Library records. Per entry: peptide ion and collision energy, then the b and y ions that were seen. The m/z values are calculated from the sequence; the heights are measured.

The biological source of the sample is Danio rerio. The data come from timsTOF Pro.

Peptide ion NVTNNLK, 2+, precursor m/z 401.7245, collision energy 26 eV
<pre>
> 260.197 734 <y2>,
> 315.166 97 <b3>,
> 374.240 398 <y3>,
> 488.283 407 <y4>,
> 589.330 999 <y5>,
> 656.336 451 <b6>,
> 688.399 469 <y6>
</pre>

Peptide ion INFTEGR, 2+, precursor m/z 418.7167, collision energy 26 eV
<pre>
> 228.134 138 <b2>,
> 232.140 129 <y2>,
> 361.183 248 <y3>,
> 375.203 51 <b3>,
> 462.231 453 <y4>,
> 476.250 16 <b4>,
> 609.299 999 <y5>,
> 723.342 525 <y6>
</pre>

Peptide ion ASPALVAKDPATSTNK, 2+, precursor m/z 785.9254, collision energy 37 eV
<pre>
> 256.129 505 <b3>,
> 261.156 397 <y2>,
> 327.166 710 <b4>,
> 362.203 999 <y3>,
> 440.250 638 <b5>,
> 449.235 614 <y4>,
> 539.319 963 <b6>,
> 550.283 674 <y5>,
> 610.356 289 <b7>,
> 621.320 108 <y6>,
> 718.373 590 <y7>,
> 738.451 108 <b8>,
> 833.400 505 <y8>,
> 853.478 253 <b9>,
> 961.495 265 <y9>,
> 1021.568 614 <b11>,
> 1032.532 554 <y10>,
> 1131.600 301 <y11>,
> 1412.774 325 <y14>
</pre>